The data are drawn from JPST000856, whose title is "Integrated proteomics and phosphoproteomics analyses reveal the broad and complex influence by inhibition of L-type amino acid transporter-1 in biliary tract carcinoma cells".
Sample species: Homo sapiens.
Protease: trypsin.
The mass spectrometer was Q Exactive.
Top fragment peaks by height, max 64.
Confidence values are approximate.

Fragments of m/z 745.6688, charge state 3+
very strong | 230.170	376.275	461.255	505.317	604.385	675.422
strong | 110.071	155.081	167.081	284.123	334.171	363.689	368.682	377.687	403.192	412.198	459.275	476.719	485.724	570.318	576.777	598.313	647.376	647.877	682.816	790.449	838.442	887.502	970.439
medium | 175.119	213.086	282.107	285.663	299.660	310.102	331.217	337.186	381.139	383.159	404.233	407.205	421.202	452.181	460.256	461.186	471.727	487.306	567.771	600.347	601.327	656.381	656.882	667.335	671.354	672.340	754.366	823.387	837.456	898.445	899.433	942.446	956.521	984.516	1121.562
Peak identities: 110.071 immonium H, 213.086 internal PD, 230.170 intact tag, 284.123 internal PDA, 299.660 b4^2, 334.171 b5-98^2, 376.275 y1, 377.687 b6-98^2, 383.159 b5^2, 404.233 b2, 421.202 b7-98^2, 461.186 b7-18^2, 461.255 b3, 485.724 b8-98^2, 487.306 y2-18, 505.317 y2, 570.318 a4, 598.313 b4, 604.385 y3, 667.335 b5-98, 675.422 y4, 754.366 b6-98, 790.449 y5, 887.502 y6, 956.521 y7-98, 970.439 b8-98
Likeliest peptide: [+229.1629]-SSGHS[+79.9663]SSELS[+79.9663]PDAVEK[+229.1629]
ID confidence: almost certain
Other contenders: none in contention
Chemical formula: C81[13C]8H147N21[15N]2O39P2
Calculated monoisotopic mass: 2233.9911 Da
Mass error: -2.9 ppm
Share of listed intensity explained: 57%
Protein match: Serine/arginine repetitive matrix protein 2 (SRRM2, Q9UQ35)
Location: 1378-1393
Measured neutral mass: 2233.985 Da